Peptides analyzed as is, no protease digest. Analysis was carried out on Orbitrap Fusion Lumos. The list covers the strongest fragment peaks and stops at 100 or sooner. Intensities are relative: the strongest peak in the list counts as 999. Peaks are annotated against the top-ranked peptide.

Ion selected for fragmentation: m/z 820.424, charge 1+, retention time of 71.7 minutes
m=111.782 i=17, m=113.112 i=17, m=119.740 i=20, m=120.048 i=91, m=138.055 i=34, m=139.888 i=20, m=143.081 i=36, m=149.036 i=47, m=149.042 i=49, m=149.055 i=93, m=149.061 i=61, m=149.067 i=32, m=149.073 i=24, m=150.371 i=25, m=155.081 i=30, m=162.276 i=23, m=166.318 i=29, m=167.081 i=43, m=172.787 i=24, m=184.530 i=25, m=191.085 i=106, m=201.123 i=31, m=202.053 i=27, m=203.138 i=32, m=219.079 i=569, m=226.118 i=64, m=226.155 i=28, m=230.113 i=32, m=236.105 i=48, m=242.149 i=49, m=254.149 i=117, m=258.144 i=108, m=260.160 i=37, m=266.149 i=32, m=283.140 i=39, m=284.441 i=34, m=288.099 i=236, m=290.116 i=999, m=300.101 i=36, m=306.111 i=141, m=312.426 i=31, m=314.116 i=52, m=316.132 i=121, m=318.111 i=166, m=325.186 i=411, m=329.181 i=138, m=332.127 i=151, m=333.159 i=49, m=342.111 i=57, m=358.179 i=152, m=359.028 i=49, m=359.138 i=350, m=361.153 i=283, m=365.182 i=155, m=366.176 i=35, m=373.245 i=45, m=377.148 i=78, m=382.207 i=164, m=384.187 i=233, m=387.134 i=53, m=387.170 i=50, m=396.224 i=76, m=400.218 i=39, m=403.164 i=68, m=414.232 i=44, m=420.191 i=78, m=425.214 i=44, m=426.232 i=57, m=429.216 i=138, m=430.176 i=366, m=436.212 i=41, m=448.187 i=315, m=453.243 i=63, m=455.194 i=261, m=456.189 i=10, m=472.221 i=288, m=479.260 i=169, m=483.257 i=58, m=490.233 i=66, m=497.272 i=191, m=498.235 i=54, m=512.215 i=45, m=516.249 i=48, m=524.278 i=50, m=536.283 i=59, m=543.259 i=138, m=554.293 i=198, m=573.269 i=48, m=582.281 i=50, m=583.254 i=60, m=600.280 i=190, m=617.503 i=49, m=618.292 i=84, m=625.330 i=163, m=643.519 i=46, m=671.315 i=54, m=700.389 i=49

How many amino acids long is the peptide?
A total of 9 residues.

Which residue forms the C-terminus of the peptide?
It is leucine or isoleucine (L/I).

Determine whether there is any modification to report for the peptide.
Yes. Modification(s): oxidation on M3.

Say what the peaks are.
203.14 y2 | 260.16 y3 | 373.25 y4 | 143.08 b2 | 290.12 b3 | 361.15 b4 | 448.19 b5 | 618.29 b7 | 242.15 y3-H2O | 226.12 b3-CH4SO | 384.19 b5-CH4SO | 430.18 b5-H2O | 497.27 b6-CH4SO | 543.26 b6-H2O | 554.29 b7-CH4SO | 600.28 b7-H2O | 625.33 b8-CH4SO | 671.32 b8-H2O | 333.16 a4 | 420.19 a5 | 258.14 int(SLG) | 288.10 int(M(ox)AS-H2O) | 306.11 int(M(ox)AS) | 329.18 int(ASLG) | 377.15 int(AM(ox)AS)

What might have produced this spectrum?
AAM(ox)ASLGAL, probability 99%

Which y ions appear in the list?
y2, y3 and y4.

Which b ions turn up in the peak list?
b2, b3, b4, b5 and b7.